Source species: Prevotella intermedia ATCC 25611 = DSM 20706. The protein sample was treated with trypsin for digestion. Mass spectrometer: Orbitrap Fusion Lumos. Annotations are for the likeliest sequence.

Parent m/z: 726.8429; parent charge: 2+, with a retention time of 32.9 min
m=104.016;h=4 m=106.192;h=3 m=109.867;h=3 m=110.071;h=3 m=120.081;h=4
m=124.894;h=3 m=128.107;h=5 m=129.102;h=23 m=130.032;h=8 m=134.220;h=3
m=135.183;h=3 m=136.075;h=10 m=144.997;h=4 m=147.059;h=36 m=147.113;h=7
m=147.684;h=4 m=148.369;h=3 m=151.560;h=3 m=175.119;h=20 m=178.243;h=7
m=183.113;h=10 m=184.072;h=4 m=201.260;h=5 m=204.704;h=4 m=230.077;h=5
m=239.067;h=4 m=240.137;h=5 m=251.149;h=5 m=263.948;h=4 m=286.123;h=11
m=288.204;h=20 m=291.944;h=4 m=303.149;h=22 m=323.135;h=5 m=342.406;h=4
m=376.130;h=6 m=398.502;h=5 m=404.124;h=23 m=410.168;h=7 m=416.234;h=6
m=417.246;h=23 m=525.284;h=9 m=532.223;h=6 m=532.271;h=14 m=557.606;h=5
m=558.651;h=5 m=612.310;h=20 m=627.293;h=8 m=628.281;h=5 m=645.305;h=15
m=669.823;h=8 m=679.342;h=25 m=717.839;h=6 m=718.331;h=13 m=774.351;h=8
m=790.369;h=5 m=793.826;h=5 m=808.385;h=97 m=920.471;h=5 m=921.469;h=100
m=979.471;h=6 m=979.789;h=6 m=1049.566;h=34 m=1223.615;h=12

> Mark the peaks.
immonium F 120.08, y1 175.12, b2 230.08, y2 288.20, C[+71.0371]K internal 303.15, a3 376.13, b3 404.12, C[+71.0371]KI internal 416.23, y3 417.25, y8²⁺ 525.28, b4 532.22, y4 532.27, y9²⁺ 612.31, b5-H2O 627.29, b5-NH3 628.28, b5 645.31, y10²⁺ 669.82, y5 679.34, parent-H2O²⁺ 717.84, parent-NH3²⁺ 718.33, b6 774.35, y6-H2O 790.37, y6 808.39, y7 921.47, y8 1049.57, y9 1223.62

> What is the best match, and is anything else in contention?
{"NDC[+71.0371]KIEFDELR": 0.90}

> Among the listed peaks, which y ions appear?
y1, y2, y3, y4, y5, y6, y7, y8, y9 and y10.